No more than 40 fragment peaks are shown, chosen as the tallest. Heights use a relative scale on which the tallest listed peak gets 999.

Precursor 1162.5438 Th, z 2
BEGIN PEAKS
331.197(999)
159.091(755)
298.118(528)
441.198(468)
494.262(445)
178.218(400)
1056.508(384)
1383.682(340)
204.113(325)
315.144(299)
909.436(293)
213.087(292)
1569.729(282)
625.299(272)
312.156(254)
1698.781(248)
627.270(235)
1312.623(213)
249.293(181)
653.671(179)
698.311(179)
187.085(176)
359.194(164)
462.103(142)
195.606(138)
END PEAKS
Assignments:
ion	m/z
y3 +PSK	331.197
y4 +Y	494.262
y5 +M	625.299
y9	909.436
y10 +F	1056.508
y12 +QQ	1312.623
y13 +A	1383.682
y14 +W	1569.729
y15 +E	1698.781
b2 +WQ	315.144
b2-NH3	298.118
int(PD)	213.087
int(PDVE)	441.198
int(PDVEW)	627.270
int(PDVEWA)	698.311
imm W	159.091
Candidate: WQPDVEWAQQFGGAVMYPSK
Confidence: very strong, 99%
Competing matches: none in contention
Modified residues: none; Calculated monoisotopic mass: 2323.0732 Da; Error: -0.1 ppm; Explained intensity: 76%; Measured neutral mass: 2323.073 Da; Cleavage: one end was not made by the enzyme

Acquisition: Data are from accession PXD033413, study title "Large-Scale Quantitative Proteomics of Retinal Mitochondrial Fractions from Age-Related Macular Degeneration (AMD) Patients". Sample: Homo sapiens. Sample details: material: retinal pigment epithelium, organelle-enriched fraction; clinical group: early AMD (Minnesota Grading System stage 2). The proteins underwent trypsin digestion. Data acquired on Orbitrap Fusion Lumos.